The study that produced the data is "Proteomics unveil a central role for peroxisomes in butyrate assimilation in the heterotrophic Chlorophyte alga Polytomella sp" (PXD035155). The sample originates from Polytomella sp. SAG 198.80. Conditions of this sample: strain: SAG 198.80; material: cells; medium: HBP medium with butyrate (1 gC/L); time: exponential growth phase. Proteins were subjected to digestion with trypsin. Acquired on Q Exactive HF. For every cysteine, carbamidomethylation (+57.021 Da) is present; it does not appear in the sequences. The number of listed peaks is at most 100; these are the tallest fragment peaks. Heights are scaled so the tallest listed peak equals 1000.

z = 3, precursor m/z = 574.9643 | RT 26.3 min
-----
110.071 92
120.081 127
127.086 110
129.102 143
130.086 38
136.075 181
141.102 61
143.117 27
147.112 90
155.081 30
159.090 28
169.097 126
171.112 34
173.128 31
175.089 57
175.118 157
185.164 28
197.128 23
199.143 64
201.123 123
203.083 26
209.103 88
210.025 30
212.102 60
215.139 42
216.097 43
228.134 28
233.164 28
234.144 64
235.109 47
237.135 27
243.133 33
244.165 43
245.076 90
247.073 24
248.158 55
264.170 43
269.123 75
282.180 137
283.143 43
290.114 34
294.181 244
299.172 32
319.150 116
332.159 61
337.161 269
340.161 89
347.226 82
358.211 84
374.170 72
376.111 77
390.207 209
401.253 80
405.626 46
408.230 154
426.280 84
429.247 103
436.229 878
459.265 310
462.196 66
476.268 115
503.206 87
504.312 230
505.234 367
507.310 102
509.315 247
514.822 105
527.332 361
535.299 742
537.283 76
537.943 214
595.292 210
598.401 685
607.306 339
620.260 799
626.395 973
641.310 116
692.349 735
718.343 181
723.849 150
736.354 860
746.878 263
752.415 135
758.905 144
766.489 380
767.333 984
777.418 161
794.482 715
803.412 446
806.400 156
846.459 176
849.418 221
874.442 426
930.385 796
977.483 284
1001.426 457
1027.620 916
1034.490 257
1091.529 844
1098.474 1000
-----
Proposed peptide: HAQVVPGGGAIEMELSK, 99%
PTMs: none
Chemical formula: C74H123N21O24S
Calculated monoisotopic mass: 1721.8771 Da
Mass error: -3.5 ppm
Explained intensity: 30%
Protein match: T-complex protein 1 subunit eta (PPAR00522_LOCUS4952, A0A7S0UPR3)
Position in protein: 408-424
Residues the ladder does not order: H1-A2
Annotated peaks: 110.071 [imm. H], 129.102 [y(1)-H2O], 130.086 [y(1)-NH3], 147.112 [y(1)], 209.103 [b(2)], 212.102 [int PGG], 234.144 [y(2)], 269.123 [int PGGG], 299.172 [int AQV], 319.150 [b(3)-H2O], 337.161 [b(3)], 340.161 [int PGGGA], 347.226 [y(3)], 374.170 [int IEM], 436.229 [b(4)], 476.268 [y(4)], 535.299 [b(5)], 607.306 [y(5)], 718.343 [y(6)-H2O], 736.354 [y(6)], 803.412 [b(9)], 846.459 [a(10)], 874.442 [b(10)], 977.483 [y(9)], 1091.529 [y(11)]